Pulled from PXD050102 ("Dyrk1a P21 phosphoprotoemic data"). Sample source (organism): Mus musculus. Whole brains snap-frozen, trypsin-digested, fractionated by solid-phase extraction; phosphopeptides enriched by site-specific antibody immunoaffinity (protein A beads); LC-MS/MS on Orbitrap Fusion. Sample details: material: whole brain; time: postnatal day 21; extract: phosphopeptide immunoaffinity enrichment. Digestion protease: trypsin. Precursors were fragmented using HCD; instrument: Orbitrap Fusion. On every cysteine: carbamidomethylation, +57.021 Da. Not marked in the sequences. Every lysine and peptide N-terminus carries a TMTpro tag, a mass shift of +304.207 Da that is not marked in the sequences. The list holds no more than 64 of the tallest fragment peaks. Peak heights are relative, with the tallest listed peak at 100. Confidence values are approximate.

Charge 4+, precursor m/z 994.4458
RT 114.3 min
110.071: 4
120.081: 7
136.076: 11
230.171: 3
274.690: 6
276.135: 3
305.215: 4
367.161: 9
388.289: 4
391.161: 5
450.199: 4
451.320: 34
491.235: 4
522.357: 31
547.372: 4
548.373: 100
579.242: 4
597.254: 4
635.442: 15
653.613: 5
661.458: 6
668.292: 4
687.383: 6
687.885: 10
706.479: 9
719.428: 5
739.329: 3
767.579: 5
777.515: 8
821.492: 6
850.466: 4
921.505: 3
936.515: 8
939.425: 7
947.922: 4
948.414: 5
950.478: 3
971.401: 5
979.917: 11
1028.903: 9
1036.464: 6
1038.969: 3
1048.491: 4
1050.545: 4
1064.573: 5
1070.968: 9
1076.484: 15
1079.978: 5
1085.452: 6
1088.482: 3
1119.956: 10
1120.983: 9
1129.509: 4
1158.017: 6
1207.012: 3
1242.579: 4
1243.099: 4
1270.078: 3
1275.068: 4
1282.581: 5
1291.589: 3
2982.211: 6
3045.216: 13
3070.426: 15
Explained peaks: y(1) +K at 451.320, y(2) +P at 548.373, y(2)(2+) at 274.690, y(3) +L at 661.458, y(4) +C at 821.492, y(5) +D at 936.515, y(6) +Q at 1064.573, b(6) at 939.425, b(7) +H at 1076.484, b(14)(2+) at 971.401, b(15)(2+) +D at 1028.903, b(16)(2+) +I at 1085.452, b(19)(2+) +SVG at 1207.012, b(15)-H3PO4(2+) at 979.917, b(16)-H3PO4(2+) at 1036.464, b(17)-H3PO4(2+) at 1079.978, b(17)-H2O(2+) at 1119.956, b(18)-H3PO4(2+) at 1129.509, b(19)-H3PO4(2+) at 1158.017, a(7) at 1048.491, internal FQ at 276.135, internal FQD at 391.161, imm H at 110.071, imm F at 120.081, imm Y at 136.076, cleaved tag at 305.215
Rank 1: ESESSDHPPM[Oxidation]VS[Phospho]EEDISVGYSTFQDCLPK
Estimated confidence: 0.99
Monoisotopic mass: 3973.7772 Da
Error: -5.8 ppm
Matched intensity: 55%
Cleavages seen: 12 of 28
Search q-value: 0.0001
From protein: Ankyrin-2 (Ank2, Q8C8R3)
Residues: 3653-3681
Order not fixed by the main ion series: E1-D6, P8-E14, S17-G19, Y20-F23